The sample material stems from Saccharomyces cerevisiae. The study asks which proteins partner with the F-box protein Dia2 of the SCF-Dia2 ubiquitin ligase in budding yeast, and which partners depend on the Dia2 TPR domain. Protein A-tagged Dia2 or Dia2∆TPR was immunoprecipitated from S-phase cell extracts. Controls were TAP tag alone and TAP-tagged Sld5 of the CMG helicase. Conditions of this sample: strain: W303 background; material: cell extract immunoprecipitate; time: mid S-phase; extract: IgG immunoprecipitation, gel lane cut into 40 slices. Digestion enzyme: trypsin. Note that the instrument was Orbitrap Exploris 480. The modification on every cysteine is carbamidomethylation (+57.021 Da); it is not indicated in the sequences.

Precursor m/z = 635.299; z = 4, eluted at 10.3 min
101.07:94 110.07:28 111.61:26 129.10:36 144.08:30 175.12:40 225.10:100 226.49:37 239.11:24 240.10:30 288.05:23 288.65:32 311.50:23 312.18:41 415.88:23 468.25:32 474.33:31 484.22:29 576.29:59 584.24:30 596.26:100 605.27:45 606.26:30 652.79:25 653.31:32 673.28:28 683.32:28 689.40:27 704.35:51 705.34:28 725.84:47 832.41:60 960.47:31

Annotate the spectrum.
y1 +R = 175.12; y2 +H = 312.18; y4 +TY = 576.29; y4++ = 288.65; y5 +Q = 704.35; y6 +Q = 832.41; y7 +Q = 960.47; b2 +SH = 225.10; b6 = 673.28; b11++ = 605.27; b13++ +LQ = 725.84; b13+++ = 484.22; b11-H2O++ = 596.26; b12-H2O++ = 652.79; Q immonium = 101.07; H immonium = 110.07

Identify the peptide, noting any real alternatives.
SHSHSHPHSQSLQQQQQTYHR - almost certain, 99%

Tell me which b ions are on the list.
b2, b6, b11 and b13.

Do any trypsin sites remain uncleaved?
No, none.

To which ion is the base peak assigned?
The identity of the m/z 596.26 peak is b11-H2O++: the first 11 residues (SHSHSHPHSQS), charge 2+ after loss of water.

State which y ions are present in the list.
y1, y2, y4, y5, y6 and y7.